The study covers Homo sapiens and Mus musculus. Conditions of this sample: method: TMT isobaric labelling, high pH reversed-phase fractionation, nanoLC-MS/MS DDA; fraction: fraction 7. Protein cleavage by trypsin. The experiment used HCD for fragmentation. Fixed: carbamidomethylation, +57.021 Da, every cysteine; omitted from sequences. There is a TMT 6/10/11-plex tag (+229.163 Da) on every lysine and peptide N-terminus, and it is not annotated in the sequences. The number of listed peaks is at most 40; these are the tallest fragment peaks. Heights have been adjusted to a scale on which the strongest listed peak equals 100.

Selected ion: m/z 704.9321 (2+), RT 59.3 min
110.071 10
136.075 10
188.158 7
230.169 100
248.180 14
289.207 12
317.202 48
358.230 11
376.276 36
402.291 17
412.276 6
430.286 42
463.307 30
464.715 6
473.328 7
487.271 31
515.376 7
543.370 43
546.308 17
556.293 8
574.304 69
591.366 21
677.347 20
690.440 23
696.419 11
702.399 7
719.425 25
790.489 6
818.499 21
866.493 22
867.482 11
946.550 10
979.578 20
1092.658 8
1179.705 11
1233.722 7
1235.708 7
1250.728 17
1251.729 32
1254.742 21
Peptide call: SILFQQSK
Est. probability: 99%
Modified residues: only the fixed ones
Elemental formula: C59[13C]8H111N13[15N]2O17
Theoretical neutral mass: 1407.8491 Da
Error: +0.4 ppm
Bonds covered: 7 of 7
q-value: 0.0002
Protein match: Tryptophan--tRNA ligase, mitochondrial (Wars2, Q9CYK1)
Organism: Mus musculus
Annotated peaks:
110.071 10 ?
136.075 10 ?
188.158 7 ?
230.169 100 whole tag
248.180 14 ?
289.207 12 a_1
317.202 48 b_1
358.230 11 ?
376.276 36 y_1
402.291 17 a_2
412.276 6 b_2-H2O
430.286 42 b_2
463.307 30 y_2
464.715 6 ?
473.328 7 ?
487.271 31 ?
515.376 7 a_3
543.370 43 b_3
546.308 17 ?
556.293 8 ?
574.304 69 ?
591.366 21 y_3
677.347 20 ?
690.440 23 b_4
696.419 11 prec-NH3++
702.399 7 y_4-NH3
719.425 25 y_4
790.489 6 ?
818.499 21 b_5
866.493 22 y_5
867.482 11 ?
946.550 10 b_6
979.578 20 y_6
1092.658 8 y_7
1179.705 11 ?
1233.722 7 ?
1235.708 7 ?
1250.728 17 ?
1251.729 32 ?
1254.742 21 ?